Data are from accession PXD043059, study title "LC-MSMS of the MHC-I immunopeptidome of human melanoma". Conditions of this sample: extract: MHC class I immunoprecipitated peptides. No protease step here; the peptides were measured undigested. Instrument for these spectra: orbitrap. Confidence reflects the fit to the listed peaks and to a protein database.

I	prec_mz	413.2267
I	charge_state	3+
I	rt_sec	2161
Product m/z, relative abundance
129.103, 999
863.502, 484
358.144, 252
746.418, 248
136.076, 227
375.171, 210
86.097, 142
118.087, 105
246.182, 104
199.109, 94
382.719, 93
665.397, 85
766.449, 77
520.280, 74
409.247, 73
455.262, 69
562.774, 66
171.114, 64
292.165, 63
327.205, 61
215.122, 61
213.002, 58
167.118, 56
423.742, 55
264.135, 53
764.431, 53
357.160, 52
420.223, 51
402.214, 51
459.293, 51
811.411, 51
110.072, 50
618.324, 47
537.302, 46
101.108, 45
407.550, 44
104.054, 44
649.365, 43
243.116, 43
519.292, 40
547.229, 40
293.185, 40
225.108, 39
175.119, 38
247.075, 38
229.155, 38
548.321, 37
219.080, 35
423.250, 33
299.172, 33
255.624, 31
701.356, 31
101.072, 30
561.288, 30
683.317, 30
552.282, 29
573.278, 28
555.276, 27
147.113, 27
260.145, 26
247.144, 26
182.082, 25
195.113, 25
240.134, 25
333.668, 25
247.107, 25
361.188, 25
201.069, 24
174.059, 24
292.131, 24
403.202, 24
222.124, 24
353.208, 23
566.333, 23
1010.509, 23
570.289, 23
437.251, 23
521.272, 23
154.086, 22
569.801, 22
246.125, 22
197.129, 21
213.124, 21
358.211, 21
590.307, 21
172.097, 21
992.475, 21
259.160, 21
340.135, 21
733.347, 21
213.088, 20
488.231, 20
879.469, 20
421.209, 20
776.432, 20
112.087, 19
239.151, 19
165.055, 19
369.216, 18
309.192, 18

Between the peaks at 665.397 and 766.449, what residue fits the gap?
The gap amounts to 101.052; the matching residue is threonine (T) at residue mass 101.048.

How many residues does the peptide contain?
It has 10 residues.

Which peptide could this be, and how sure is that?
KMDPTKQYKV
Conf.: very high, 99%

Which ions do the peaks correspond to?
118.09 -> y1, 246.18 -> y2, 409.25 -> y3, 537.30 -> y4, 665.40 -> y5, 766.45 -> y6, 863.50 -> y7, 555.28 -> y9(2+), 260.15 -> b2, 375.17 -> b3, 573.28 -> b5, 701.36 -> b6, 992.48 -> b8, 229.16 -> y2-NH3, 519.29 -> y4-H2O, 520.28 -> y4-NH3, 423.25 -> y7-H2O(2+), 423.74 -> y7-NH3(2+), 243.12 -> b2-NH3, 357.16 -> b3-H2O, 358.14 -> b3-NH3, 811.41 -> b7-H2O, 488.23 -> b8-NH3(2+), 552.28 -> b9-NH3(2+), 101.11 -> a1, 407.55 -> precursor-NH3(3+), 309.19 -> PTK-H2O internal, 327.21 -> PTK internal, 358.21 -> TKQ internal, 420.22 -> KQY internal, 455.26 -> PTKQ internal, 521.27 -> TKQY internal, 548.32 -> KQYK internal, 618.32 -> PTKQY internal, 746.42 -> PTKQYK internal, 101.07 -> immonium Q, 104.05 -> immonium M, 136.08 -> immonium Y

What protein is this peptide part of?
Unconventional myosin-Id (MYO1D, O94832), residues 886 to 895.

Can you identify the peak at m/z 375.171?
That peak, m/z 375.171, is b3: the first 3 residues (KMD), charge 1+.

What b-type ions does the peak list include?
b2, b3, b5, b6 and b8.